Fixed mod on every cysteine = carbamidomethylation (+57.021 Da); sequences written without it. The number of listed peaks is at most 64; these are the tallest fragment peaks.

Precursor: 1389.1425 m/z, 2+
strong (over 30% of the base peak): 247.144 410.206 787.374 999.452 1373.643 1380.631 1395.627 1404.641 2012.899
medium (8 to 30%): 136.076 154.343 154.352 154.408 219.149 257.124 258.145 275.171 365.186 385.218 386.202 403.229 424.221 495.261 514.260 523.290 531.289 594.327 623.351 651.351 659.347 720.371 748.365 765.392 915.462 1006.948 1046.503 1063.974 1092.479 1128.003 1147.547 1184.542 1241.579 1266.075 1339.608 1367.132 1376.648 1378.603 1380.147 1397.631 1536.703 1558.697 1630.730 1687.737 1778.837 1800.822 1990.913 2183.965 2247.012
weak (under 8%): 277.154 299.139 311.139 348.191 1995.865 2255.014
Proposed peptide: no peptide assigned
Measured neutral mass: 2776.270 Da

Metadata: Protein digestion was performed with trypsin. The instrument in this experiment was Orbitrap Exploris 480; ions were fragmented by HCD.